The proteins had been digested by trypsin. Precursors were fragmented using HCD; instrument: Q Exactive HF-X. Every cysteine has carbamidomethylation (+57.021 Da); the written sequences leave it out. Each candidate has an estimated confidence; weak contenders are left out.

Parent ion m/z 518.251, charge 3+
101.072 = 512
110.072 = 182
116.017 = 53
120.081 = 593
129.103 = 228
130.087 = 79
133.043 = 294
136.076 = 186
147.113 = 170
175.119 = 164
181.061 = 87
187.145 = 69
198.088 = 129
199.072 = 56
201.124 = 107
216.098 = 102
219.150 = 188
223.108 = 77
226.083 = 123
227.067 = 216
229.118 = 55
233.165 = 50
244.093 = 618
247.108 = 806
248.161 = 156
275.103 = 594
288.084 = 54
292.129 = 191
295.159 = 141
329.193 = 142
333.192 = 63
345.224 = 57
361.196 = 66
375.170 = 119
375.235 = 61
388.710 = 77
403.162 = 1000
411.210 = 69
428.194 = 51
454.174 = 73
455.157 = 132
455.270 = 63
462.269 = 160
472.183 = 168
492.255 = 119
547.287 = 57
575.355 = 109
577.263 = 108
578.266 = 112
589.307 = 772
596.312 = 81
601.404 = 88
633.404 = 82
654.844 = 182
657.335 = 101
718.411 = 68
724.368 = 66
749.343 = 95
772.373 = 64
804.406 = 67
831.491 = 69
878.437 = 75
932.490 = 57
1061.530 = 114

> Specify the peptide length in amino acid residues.
Residues: 13.

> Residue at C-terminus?
Residue: arginine (R).

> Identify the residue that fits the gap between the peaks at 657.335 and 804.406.
The gap is 147.071, which matches phenylalanine (F), residue mass 147.068.

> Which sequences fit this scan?
TFHTIGFCPYGPR (high)

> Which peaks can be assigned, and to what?
175.119: y1, 329.193: y3, 492.255: y4, 589.307: y5, 295.159: y5 2+, 749.343: y6, 375.170: y6 2+, 657.335: b6, 804.406: b7, 110.072: imm H, 120.081: imm F, 133.043: imm C(cam), 136.076: imm Y